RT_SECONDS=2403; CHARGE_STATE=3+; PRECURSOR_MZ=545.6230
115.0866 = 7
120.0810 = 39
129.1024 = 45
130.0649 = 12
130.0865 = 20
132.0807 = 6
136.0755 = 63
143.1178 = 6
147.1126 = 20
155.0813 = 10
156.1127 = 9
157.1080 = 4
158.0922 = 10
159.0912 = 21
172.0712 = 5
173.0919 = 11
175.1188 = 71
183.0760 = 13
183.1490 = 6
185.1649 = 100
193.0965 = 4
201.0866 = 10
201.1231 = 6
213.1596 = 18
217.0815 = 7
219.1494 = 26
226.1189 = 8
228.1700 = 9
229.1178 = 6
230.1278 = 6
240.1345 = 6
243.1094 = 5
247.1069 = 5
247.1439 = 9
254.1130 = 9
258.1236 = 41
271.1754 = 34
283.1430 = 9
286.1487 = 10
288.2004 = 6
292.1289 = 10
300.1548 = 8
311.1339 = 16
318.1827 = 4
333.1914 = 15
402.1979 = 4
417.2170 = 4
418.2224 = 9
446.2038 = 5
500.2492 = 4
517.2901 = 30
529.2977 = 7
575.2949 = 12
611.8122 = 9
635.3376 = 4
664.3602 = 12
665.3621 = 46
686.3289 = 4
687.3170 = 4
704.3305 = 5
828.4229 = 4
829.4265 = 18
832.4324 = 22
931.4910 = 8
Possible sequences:
- LVEAAGYVKENQWK | 0.99
Monoisotopic mass: 1633.8464 Da
Precursor mass error: +0.5 ppm
From protein: D-isomer specific 2-hydroxyacid dehydrogenase, NAD binding domain protein (BG04_1966, A0A0B6AJ63)
Location: 121-134
Organism: Priestia megaterium
Measured neutral mass: 1633.847 Da
Stretches of unproven order: L1-V2, E3-A4, A5-Y7, N11-Q12
Peak identities: 185.1649 [a2]; 136.0755 [Y immonium]; 129.1024 [y1-H2O]; 832.4324 [y6]; 159.0912 [W immonium]; 130.0865 [y1-NH3]; 147.1126 [y1]; 213.1596 [b2]; 333.1914 [y2]; 575.2949 [y4]; 292.1289 [int. AGY]; 611.8122 [y10 2+]; 300.1548 [int. VEA]; 931.4910 [y7]; 704.3305 [y5]; 500.2492 [int. KENQ]; 687.3170 [y5-NH3]; 686.3289 [y5-H2O]

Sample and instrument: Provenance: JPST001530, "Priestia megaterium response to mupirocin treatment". organism=Priestia megaterium NBRC 15308 = ATCC 14581. The study examines the expression of two isoleucyl-tRNA synthetase genes (ileS1, constitutive; ileS2, stress-induced and conferring mupirocin resistance) in Priestia megaterium. Cells were grown under control conditions and with mupirocin, and their proteomes were analysed. Conditions of this sample: strain: NBRC 15308 (ATCC 14581). Cleavage enzyme: trypsin. Spectra were acquired on Q Exactive.